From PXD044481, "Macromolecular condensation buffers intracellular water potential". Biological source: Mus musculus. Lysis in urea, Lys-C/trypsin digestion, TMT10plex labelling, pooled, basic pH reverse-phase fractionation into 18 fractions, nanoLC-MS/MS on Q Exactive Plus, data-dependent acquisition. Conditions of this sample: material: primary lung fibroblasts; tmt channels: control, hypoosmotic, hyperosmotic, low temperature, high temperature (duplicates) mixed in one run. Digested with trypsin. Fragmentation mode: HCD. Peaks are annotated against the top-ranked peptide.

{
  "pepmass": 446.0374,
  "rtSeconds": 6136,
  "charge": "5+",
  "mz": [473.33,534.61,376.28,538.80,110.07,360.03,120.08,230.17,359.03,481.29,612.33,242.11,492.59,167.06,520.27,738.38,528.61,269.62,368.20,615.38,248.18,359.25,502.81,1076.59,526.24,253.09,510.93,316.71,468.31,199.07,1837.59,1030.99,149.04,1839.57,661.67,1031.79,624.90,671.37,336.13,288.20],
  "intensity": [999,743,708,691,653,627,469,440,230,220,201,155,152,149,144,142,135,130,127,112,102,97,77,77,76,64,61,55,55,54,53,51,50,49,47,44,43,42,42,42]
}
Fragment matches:
| m/z | ion |
|---|---|
| 110.07 | immonium H |
| 120.08 | immonium F |
| 230.17 | cleaved tag |
| 253.09 | int HD |
| 316.71 | b3 2+ |
| 359.25 | y1-NH3 |
| 376.28 | y1 |
| 468.31 | b2-NH3 |
| 473.33 | y2 |
| 481.29 | b6 2+ |
| 492.59 | b10 3+ |
| 538.80 | b7 2+ |
| 612.33 | b8 2+ |
| 615.38 | b3-NH3 |
| 738.38 | b10 2+ |
| 1076.59 | b7 |
Interpretation: (+229.16)-RVFITDDFHDM(+15.99)MPK(+229.16) (prob. 0.60); (+229.16)-RVFITDDFHDMM(+15.99)PK(+229.16) (prob. 0.25)
The doubt is over which residue is modified.
Precursor neutral mass: 2225.151 Da